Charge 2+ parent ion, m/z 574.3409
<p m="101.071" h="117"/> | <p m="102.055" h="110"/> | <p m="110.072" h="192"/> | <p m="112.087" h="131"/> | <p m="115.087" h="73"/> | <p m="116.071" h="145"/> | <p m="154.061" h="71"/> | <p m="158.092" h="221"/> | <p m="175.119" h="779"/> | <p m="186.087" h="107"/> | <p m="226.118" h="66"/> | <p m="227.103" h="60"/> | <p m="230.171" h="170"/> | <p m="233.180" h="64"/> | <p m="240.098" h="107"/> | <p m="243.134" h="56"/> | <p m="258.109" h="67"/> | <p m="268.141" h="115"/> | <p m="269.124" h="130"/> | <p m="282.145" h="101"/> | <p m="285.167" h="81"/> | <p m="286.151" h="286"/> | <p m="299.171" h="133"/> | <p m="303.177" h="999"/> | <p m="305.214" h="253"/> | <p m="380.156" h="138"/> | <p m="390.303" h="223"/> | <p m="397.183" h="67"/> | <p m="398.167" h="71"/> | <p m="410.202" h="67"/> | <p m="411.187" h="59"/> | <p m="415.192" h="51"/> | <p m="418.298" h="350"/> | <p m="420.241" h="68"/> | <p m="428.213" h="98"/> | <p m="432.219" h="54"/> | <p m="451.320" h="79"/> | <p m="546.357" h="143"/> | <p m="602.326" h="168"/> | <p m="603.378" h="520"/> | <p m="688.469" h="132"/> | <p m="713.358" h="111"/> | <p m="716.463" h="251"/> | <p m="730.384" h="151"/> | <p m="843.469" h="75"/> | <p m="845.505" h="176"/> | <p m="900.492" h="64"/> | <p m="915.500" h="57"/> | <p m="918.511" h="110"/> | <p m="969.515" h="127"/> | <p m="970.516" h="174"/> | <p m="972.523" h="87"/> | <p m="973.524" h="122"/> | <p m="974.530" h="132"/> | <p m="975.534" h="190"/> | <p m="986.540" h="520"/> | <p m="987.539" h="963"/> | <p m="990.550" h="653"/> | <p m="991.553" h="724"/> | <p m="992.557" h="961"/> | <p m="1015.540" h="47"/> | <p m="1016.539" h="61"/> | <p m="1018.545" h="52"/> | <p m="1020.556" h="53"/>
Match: (tmtpro)-IQGLEQR (very high, 99%)
Formula: C43[13C]7H87N13[15N]2O15; Calculated mass: 1146.6682 Da; Share of listed intensity explained: 43%; Bond coverage: 6 of 6; Residues whose order the peaks leave open: none
Assignments: Q immonium = 101.071; E immonium = 102.055; R-NH3 immonium = 112.087; y1-NH3 = 158.092; y1 = 175.119; y2-H2O = 285.167; y2-NH3 = 286.151; QGL internal = 299.171; y2 = 303.177; intact tag = 305.214; a1 = 390.303; y3-NH3 = 415.192; b1 = 418.298; QGLE internal = 428.213; y3 = 432.219; b2 = 546.357; y5 = 602.326; b3 = 603.378; a4 = 688.469; y6-NH3 = 713.358; b4 = 716.463; y6 = 730.384; b5 = 845.505

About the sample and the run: Source organism: Homo sapiens. Sample conditions: strain: PC3; fraction: 8. The enzyme used for digestion was trypsin. Measured on Q Exactive (HCD).